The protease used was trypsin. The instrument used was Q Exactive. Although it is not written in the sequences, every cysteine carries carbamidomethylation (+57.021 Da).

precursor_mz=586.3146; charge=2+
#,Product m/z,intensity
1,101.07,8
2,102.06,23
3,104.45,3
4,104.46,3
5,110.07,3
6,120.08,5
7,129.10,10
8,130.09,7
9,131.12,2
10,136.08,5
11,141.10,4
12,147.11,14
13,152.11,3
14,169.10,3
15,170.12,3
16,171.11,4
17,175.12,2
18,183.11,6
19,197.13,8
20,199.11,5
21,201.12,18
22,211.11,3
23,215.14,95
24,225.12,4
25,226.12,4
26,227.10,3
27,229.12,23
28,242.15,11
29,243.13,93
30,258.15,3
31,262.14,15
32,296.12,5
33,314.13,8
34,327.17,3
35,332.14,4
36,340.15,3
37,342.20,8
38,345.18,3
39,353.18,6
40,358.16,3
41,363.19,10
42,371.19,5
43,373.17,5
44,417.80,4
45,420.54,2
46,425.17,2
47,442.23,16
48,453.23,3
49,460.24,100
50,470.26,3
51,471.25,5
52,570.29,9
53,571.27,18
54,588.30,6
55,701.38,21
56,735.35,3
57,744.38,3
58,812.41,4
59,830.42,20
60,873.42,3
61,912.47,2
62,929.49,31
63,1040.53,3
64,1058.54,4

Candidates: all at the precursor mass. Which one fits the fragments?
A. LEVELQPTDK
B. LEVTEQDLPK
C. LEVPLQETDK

A, i.e. LEVELQPTDK. Matched b and y ions stand at 12 for A, 6 for B and 8 for C.

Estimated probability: 0.99
Peak annotations: 101.07 immonium Q; 102.06 immonium E; 129.10 y1-H2O; 130.09 y1-NH3; 147.11 y1; 171.11 internal PT-CO; 199.11 internal PT; 201.12 internal EV-CO; 211.11 internal EV-H2O; 215.14 a2; 225.12 b2-H2O; 226.12 internal QP; 229.12 internal EV; 242.15 internal LQ; 243.13 b2; 262.14 y2; 296.12 internal PTD-H2O; 314.13 internal PTD; 327.17 internal QPT; 340.15 internal EVE-H2O; 342.20 b3; 345.18 y3-H2O; 353.18 internal ELQ-H2O; 358.16 internal EVE; 363.19 y3; 371.19 internal ELQ; 442.23 y4-H2O; 453.23 b4-H2O; 460.24 y4; 471.25 b4; 570.29 y5-H2O; 571.27 y5-NH3; 588.30 y5; 701.38 y6; 812.41 y7-H2O; 830.42 y7; 912.47 y8-NH3; 929.49 y8; 1040.53 y9-H2O; 1058.54 y9